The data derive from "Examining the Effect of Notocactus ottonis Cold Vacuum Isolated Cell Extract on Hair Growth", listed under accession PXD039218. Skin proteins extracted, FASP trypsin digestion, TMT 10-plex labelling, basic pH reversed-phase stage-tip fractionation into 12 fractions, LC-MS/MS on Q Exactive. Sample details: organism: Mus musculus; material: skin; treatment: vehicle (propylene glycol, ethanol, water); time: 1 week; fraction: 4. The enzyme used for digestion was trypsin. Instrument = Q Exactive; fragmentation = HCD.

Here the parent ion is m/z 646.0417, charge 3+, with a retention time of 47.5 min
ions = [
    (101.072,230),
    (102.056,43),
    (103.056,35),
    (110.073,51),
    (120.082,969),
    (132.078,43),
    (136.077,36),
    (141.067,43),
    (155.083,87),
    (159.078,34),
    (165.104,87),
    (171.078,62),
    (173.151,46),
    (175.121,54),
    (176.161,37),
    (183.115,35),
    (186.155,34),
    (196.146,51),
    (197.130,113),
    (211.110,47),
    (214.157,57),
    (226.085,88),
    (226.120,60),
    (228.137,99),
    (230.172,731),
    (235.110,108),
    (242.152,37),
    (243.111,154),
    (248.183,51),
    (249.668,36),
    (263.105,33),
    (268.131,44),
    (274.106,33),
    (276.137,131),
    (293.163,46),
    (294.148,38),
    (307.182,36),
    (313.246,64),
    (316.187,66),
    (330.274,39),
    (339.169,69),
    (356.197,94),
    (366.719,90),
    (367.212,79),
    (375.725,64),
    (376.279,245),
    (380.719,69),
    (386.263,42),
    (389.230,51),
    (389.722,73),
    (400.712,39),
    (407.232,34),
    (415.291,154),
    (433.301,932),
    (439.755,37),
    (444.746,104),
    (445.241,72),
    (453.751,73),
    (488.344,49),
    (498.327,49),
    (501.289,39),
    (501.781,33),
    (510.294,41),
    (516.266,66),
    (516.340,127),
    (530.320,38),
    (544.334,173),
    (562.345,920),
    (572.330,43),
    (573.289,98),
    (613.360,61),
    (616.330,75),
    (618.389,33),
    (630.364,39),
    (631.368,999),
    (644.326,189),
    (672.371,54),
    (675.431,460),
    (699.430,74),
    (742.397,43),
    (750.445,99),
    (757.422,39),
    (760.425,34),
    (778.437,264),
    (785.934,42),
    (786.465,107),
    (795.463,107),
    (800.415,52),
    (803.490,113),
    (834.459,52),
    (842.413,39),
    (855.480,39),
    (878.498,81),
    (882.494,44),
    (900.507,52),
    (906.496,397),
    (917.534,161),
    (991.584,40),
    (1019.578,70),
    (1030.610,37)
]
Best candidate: K[+229.1629]GTDFQLNQLEGK[+229.1629]
Confidence: 0.98
Mods: a TMT 6/10/11-plex tag on K1 and a TMT 6/10/11-plex tag on K13
Formula: C80[13C]8H144N20[15N]2O26
Monoisotopic mass: 1935.0831 Da
Backbone bonds with an ion: 11 of 12
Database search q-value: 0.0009
Order not shown by the fragments: K1-G2
Assignments: {"101.072": "Q immonium", "102.056": "E immonium", "120.082": "F immonium", "141.067": "internal GT-H2O", "159.078": "internal GT", "214.157": "internal QL-CO", "228.137": "internal LN", "230.172": "intact tag", "235.110": "internal DF-CO", "242.152": "internal QL", "243.111": "internal NQ", "249.668": "b3-H2O++", "263.105": "internal DF", "274.106": "internal GTD", "276.137": "internal FQ", "307.182": "b4-H2O++", "316.187": "b4++", "330.274": "a1", "356.197": "internal QLN", "376.279": "y1", "380.719": "b5-H2O++", "389.722": "b5++", "415.291": "b2", "433.301": "y2", "444.746": "b6-H2O++", "445.241": "b6-NH3++", "453.751": "b6++", "488.344": "a3", "498.327": "b3-H2O", "501.289": "b7-H2O++", "501.781": "b7-NH3++", "510.294": "b7++", "516.340": "b3", "544.334": "y3-H2O", "562.345": "y3", "613.360": "b4-H2O", "631.368": "b4", "675.431": "y4", "750.445": "a5", "760.425": "b5-H2O", "778.437": "b5", "786.465": "y5-NH3", "803.490": "y5", "878.498": "a6", "900.507": "y6-NH3", "906.496": "b6", "917.534": "y6", "991.584": "a7", "1019.578": "b7", "1030.610": "y7"}